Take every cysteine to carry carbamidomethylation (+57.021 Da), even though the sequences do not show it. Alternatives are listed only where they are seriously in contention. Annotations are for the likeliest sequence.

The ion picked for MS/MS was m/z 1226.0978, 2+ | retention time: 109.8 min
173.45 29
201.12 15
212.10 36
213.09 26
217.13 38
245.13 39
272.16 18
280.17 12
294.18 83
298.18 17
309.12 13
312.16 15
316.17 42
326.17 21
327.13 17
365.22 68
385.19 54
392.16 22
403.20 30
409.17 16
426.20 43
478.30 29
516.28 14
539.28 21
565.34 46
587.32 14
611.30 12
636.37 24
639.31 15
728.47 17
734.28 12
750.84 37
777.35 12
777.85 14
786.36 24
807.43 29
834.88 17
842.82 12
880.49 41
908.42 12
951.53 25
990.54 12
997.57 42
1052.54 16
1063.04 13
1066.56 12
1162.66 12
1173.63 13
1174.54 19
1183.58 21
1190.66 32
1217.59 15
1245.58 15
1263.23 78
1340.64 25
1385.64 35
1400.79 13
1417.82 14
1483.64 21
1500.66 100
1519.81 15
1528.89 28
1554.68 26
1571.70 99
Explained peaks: 201.12 internal-SL; 212.10 b2+; 213.09 internal-PD; 217.13 internal-PF-CO; 245.13 internal-PF; 272.16 internal-ASL; 294.18 y2+; 309.12 b3-H2O+; 312.16 internal-PDV; 316.17 internal-APF; 327.13 b3+; 365.22 y3+; 403.20 internal-PFAS; 409.17 b4-NH3+; 426.20 b4+; 478.30 y4+; 516.28 internal-PFASL; 539.28 b5+; 565.34 y5+; 587.32 internal-PFASLA; 636.37 y6+; 750.84 b13++; 777.35 b14-H2O++; 777.85 b14-H2O++ isotope; 786.36 b14++; 834.88 b15++; 880.49 y8+; 908.42 b16++; 951.53 y9+; 1052.54 b9+; 1063.04 y19++; 1066.56 y10+; 1183.58 b10+; 1217.59 prec-NH3++; 1385.64 b12+; 1483.64 b13-NH3+; 1500.66 b13+; 1554.68 b14-NH3+; 1571.70 b14+
Candidate peptides:
1. NPDVLIDREMSDDAPFASLAFK | 99%
Theoretical neutral mass: 2450.1788 Da | Error: +0.9 ppm | Bond coverage: 15 of 21 | Source protein: Elongation factor G (fusA, D5RDY1) | Protein's organism: Fusobacterium nucleatum | Neutral mass: 2450.181 Da

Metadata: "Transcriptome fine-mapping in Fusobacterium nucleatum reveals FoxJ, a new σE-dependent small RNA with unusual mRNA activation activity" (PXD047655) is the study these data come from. The sample is from Fusobacterium nucleatum subsp. nucleatum ATCC 23726. The sample: strain: ATCC 23726; material: cells; genome: NZ_CP028109.1. Protease for the digest: trypsin. The instrument was Orbitrap Fusion, and the fragmentation method was HCD.